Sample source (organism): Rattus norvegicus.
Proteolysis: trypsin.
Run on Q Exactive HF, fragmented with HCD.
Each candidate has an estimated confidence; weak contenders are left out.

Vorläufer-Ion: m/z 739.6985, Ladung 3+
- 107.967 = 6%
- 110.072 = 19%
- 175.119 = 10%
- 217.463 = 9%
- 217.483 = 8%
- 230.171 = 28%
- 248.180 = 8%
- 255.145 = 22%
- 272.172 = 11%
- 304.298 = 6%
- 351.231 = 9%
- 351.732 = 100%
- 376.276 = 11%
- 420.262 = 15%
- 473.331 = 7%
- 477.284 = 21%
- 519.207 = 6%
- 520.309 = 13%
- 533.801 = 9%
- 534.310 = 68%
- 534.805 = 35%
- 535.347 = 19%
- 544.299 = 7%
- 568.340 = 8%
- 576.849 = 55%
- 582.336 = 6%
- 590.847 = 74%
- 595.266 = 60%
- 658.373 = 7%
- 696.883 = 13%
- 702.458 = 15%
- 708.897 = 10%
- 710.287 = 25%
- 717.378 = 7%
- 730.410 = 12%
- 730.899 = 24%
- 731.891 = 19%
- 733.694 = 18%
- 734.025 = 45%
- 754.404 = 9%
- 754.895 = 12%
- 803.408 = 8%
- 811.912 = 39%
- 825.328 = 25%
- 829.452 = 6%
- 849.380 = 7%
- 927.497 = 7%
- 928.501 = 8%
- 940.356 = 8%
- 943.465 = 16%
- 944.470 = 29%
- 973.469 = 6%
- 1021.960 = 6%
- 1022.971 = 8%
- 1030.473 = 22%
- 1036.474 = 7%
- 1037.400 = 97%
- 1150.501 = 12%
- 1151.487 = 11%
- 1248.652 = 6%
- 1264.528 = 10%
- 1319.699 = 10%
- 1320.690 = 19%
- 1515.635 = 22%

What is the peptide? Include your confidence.
  [TMT6plex]-K[TMT6plex]DHNNLPDDDYC[Carbamidomethyl]PR: secure, 99%

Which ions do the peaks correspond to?
175.119,y1
272.172,y2
595.266,y4
710.287,y5
825.328,y6
940.356,y7
1037.400,y8
519.207,y8²⁺
1150.501,y9
1264.528,y10
1515.635,y12
702.458,b2
351.732,b2²⁺
420.262,b3²⁺
477.284,b4²⁺
534.310,b5²⁺
590.847,b6²⁺
696.883,b8²⁺
754.404,b9²⁺
811.912,b10²⁺
973.469,b12²⁺
255.145,y2-NH3
582.336,b6-NH3²⁺
803.408,b10-NH3²⁺
733.694,p-H2O³⁺
734.025,p-NH3³⁺
110.072,immonium H
230.171,intact tag

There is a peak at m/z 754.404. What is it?
m/z 754.404: b9²⁺, the first 9 residues (KDHNNLPDD), charge 2+.